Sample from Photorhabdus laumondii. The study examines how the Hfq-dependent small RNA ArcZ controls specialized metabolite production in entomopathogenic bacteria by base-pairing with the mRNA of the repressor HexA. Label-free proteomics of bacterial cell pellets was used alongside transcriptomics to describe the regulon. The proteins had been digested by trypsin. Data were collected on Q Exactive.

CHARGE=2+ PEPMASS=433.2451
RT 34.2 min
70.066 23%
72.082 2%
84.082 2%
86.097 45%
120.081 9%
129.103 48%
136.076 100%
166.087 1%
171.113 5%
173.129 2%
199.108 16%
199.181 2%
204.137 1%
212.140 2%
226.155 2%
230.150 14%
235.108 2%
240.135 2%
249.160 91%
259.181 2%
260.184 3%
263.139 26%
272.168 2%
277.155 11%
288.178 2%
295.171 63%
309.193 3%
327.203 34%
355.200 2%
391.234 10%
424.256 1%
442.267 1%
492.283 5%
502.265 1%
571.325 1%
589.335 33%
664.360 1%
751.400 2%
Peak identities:
166.087 y1 +F
263.139 y2 +P
391.234 y3 +K
492.283 y4 +T
589.335 y5 +P
295.171 y5++
277.155 b2 +YL
571.325 y5-H2O
249.160 a2
171.113 internal PT-CO
199.108 internal PT
212.140 internal TK-H2O
226.155 internal KP
230.150 internal TK
309.193 internal PTK-H2O
327.203 internal PTK
424.256 internal PTKP
70.066 imm. P
84.082 imm. K-NH3
86.097 imm. L/I
120.081 imm. F
136.076 imm. Y
Rank 1: YLPTKPF 99%
PTMs: none
Molecular formula: C44H64N8O10
Error: +1.3 ppm
Explained intensity: 87%
Species: Photorhabdus laumondii
Order not fixed by the main ion series: Y1-L2